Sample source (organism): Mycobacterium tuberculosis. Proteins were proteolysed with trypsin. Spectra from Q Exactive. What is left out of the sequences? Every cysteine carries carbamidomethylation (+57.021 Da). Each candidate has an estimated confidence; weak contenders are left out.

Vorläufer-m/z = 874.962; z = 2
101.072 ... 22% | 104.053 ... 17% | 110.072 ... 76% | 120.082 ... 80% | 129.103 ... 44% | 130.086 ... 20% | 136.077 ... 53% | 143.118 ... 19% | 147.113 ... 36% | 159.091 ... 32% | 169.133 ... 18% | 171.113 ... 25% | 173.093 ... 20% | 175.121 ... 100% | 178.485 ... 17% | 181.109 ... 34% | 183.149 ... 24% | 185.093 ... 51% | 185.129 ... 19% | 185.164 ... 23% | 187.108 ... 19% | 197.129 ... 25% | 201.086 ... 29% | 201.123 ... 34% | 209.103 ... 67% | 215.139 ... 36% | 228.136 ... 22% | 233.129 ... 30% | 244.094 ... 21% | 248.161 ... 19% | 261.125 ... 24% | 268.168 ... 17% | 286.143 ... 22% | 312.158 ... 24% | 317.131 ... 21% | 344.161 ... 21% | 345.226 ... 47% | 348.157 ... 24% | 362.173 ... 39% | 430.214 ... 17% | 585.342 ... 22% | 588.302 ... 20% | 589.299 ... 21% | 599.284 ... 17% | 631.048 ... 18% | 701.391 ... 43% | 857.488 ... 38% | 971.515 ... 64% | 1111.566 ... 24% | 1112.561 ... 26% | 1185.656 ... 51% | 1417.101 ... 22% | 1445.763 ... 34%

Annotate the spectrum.
- y1 +R, 175.121
- y3 +LG, 345.226
- y5 +QD, 588.302
- y6 +L, 701.391
- y8 +GV, 857.488
- y9 +N, 971.515
- y11 +TL, 1185.656
- y13 +PY, 1445.763
- b2-H2O, 185.093
- b3-H2O, 286.143
- PYTLN internal, 589.299
- Q immonium, 101.072
- Y immonium, 136.077

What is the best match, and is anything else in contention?
  TTTPYTLNGVLQDLGR (99%)